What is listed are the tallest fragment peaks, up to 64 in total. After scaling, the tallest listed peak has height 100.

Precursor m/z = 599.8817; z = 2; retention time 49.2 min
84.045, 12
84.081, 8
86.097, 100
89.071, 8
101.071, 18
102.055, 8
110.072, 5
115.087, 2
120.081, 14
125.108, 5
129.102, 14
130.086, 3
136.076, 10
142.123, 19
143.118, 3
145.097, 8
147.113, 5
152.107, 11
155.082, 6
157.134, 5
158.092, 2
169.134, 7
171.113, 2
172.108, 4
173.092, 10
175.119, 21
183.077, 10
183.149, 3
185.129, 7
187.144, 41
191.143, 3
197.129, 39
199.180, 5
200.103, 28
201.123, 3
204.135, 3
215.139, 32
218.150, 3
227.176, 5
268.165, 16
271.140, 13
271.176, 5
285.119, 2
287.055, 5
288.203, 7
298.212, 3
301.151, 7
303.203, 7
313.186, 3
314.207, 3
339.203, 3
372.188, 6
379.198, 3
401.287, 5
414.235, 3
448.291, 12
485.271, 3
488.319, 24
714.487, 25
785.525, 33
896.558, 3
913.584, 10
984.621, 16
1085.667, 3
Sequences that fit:
- LTAQALLSLLR (confidence 99%)
Mods: none
Chemical formula: C54H99N15O15
Precursor error: +3.6 ppm
Explained intensity: 77%
Cleavages seen: 9 of 10
Protein's organism: Vibrio anguillarum
Residues the ladder does not order: none
Identified fragments: immonium Q-NH3 = 84.045; immonium L/I = 86.097; immonium Q = 101.071; int(TA-CO) = 145.097; int(TA-H2O) = 155.082; int(AL-CO) = 157.134; y(1)-NH3 = 158.092; int(AQ-CO) = 172.108; int(TA) = 173.092; y(1) = 175.119; int(AL) = 185.129; a(2) = 187.144; b(2)-H2O = 197.129; int(LL-CO) = 199.180; int(AQ) = 200.103; int(LS) = 201.123; b(2) = 215.139; int(LL) = 227.176; b(3)-H2O = 268.165; int(AQA) = 271.140; y(2)-NH3 = 271.176; y(2) = 288.203; int(ALL) = 298.212; int(TAQ) = 301.151; int(QAL) = 313.186; int(LLS) = 314.207; int(TAQA) = 372.188; y(3) = 401.287; b(4) = 414.235; y(8)-H2O²⁺ = 448.291; b(5) = 485.271; y(4) = 488.319; y(6) = 714.487; y(7) = 785.525; y(8)-NH3 = 896.558; y(8) = 913.584; y(9) = 984.621; y(10) = 1085.667

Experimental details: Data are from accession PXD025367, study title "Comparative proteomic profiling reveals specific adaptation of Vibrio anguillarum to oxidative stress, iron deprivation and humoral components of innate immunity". Source species: Vibrio anguillarum. The study examines how the fish pathogen Vibrio anguillarum adapts its proteome to conditions mimicking vibriosis: growth phase, oxidative stress, iron limitation and exposure to salmon serum (complement). Cell pellets and secretomes were profiled by label-free proteomics. The proteins underwent trypsin digestion. Tandem mass spectra were obtained on Q Exactive by means of HCD fragmentation.